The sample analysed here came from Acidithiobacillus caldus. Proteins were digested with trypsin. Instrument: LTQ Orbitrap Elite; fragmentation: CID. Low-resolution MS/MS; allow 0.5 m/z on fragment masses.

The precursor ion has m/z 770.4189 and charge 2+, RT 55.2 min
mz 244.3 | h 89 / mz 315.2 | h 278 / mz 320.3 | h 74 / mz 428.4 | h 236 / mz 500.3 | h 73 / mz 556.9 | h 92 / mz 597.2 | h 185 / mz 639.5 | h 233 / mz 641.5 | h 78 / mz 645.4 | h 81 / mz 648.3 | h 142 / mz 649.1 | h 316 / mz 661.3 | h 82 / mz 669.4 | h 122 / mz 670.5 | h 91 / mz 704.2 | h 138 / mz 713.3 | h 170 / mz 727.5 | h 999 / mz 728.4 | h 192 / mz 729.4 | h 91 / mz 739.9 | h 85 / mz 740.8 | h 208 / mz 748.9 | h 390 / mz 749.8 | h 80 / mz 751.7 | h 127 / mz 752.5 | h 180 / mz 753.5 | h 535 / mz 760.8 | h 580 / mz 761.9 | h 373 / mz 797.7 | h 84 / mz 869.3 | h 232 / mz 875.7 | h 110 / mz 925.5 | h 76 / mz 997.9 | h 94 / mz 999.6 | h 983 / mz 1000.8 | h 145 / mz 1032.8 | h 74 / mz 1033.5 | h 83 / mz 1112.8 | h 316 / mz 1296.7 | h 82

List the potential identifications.
(carb)-AEAILPKEEMIPR, probability 85%

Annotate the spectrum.
244.3 → b2
315.2 → b3
428.4 → b4
500.3 → y8 2+
556.9 → y9 2+
645.4 → y5
649.1 → y11 2+
999.6 → y8
1000.8 → y8 isotope
1112.8 → y9
1296.7 → y11

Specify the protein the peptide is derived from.
Transcription termination/antitermination protein NusA (nusA, A0A1E7YJS0), residues 160 to 172.

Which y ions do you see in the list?
y5, y8, y9 and y11.

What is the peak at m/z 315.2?
The ion at m/z 315.2 is b3, corresponding to the first 3 residues (AEA), charge 1+.

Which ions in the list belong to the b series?
b2, b3 and b4.